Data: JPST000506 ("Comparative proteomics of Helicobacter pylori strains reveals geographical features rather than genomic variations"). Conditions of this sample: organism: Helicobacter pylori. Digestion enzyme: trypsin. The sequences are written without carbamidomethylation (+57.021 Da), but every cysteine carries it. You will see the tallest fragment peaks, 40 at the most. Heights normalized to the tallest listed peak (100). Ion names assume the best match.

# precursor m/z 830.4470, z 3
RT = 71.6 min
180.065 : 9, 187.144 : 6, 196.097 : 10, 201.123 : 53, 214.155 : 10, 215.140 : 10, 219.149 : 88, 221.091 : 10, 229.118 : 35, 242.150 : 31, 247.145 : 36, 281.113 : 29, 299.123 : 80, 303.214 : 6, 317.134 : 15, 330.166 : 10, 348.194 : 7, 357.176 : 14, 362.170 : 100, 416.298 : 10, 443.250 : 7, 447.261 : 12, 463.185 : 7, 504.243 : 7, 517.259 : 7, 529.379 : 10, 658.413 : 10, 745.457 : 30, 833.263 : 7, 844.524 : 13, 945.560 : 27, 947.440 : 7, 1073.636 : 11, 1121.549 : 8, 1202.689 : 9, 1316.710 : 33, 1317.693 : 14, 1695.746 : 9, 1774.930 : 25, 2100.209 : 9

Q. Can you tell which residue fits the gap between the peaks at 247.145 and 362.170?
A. gap=115.025; residue=aspartate (D); residue mass=115.027

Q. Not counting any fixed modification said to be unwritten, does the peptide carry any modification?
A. Modifications to report: none.

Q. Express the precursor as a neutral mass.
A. Take the m/z, subtract 1.00728, multiply what remains by 3, and you get 2488.319 Da.

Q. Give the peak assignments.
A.
mz,ion
303.214,y2 +RK
416.298,y3 +L
529.379,y4 +I
658.413,y5 +E
745.457,y6 +S
844.524,y7 +V
945.560,y8 +T
1073.636,y9 +Q
1202.689,y10 +E
1316.710,y11 +N
247.145,b2 +VF
362.170,b3 +D
219.149,a2
187.144,int(IT-CO)
201.123,int(TV)
214.155,int(IQ-CO)
215.140,int(IT)
229.118,int(DI)
242.150,int(IQ)
330.166,int(ITD)
357.176,int(DIQ)
443.250,int(ITDL)
504.243,int(FDIQ)
1317.693,y11 13C

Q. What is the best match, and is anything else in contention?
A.
1. VFDIQITDLQNEQTVSEILRK | secure, 99%